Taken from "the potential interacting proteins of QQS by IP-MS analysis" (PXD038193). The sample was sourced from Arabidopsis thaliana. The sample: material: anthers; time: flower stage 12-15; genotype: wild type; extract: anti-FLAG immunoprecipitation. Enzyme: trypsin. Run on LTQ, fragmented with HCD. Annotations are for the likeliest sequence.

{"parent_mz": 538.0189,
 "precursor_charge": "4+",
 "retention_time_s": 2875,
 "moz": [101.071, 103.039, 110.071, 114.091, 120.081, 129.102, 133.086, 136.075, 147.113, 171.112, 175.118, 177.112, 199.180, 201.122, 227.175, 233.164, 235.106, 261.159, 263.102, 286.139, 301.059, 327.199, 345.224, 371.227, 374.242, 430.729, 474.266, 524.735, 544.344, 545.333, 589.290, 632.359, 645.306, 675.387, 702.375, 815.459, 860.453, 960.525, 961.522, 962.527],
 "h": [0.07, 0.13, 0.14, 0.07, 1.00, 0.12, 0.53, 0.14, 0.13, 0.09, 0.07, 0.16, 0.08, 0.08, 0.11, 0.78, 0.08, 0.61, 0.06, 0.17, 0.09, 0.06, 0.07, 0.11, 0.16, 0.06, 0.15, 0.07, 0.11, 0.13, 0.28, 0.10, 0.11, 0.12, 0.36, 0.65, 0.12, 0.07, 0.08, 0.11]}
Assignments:
y1: 147.113
y5: 545.333
y6: 632.359
y8: 860.453
y8++: 430.729
b2: 263.102
b8++: 524.735
b10++: 645.306
y1-H2O: 129.102
a2: 235.106
imm Q: 101.071
imm H: 110.071
imm F: 120.081
Matches:
1. FDWDHPLHLQPMSPTTVK: 0.90
Elemental formula: C99H145N25O27S
Calculated monoisotopic mass: 2148.0462 Da
Error: +0.1 ppm
Matched intensity: 29%
Cleavages seen: 6 of 17
Measured neutral mass: 2148.046 Da
Order not fixed by the main ion series: F1-D2, W3-H8, L9-Q10, P11-M12, P14-V17
Apparently also in the isolation window: LGDIMGLLNK (2+, m/z 537.31): b2 171.112, b3 286.139, y3 374.242, y5 544.344, y6 675.387